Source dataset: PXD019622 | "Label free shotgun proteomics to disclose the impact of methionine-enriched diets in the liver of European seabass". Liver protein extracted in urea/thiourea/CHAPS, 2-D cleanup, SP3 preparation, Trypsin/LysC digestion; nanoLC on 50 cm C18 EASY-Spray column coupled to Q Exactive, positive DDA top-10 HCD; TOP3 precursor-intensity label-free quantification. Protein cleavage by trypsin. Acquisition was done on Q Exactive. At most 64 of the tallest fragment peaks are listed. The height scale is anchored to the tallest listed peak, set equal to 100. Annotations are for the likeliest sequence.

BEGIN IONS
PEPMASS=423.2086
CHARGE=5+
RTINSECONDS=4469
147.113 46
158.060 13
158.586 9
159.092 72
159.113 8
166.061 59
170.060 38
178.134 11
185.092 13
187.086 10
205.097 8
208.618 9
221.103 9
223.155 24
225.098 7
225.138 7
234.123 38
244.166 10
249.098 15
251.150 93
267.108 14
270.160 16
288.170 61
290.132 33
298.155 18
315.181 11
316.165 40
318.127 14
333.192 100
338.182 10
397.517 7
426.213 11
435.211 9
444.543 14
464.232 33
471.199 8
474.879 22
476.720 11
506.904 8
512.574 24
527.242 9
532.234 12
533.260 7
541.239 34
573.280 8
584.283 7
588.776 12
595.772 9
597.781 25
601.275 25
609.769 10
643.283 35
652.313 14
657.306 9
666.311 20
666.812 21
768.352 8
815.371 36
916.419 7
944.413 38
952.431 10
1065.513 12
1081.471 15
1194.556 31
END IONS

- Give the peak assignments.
  147.113 = y1 +K, 333.192 = y2 +W, 464.232 = y3 +M, 251.150 = b2 +IH, 338.182 = b3 +S, 426.213 = b7²⁺, 1065.513 = b9 +VD, 533.260 = b9²⁺, 1194.556 = b10 +E, 597.781 = b10²⁺, 666.311 = b11²⁺ +H, 444.543 = b11³⁺, 768.352 = b13²⁺ +FG, 512.574 = b13³⁺, 315.181 = y2-H2O, 316.165 = y2-NH3, 158.586 = y2-NH3²⁺, 588.776 = b10-H2O²⁺, 657.306 = b11-H2O²⁺, 223.155 = a2, 205.097 = int. FG, 225.098 = int. HS, 249.098 = int. EH-H2O, 267.108 = int. EH, 290.132 = int. MW-CO, 318.127 = int. MW, 471.199 = int. EHFG, 159.092 = imm(W), 666.812 = b11²⁺ M+1

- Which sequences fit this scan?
  IHSMRPEVDEHFGLMWK
Reliability: 99%

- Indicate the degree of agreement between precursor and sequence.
  Against the calculated m/z of 423.2089, the error is -0.7 ppm.

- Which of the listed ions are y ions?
  y1, y2 and y3.

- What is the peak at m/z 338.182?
  The identity of the m/z 338.182 peak is b3: the first 3 residues (IHS), charge 1+.

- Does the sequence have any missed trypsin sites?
  Count: 0.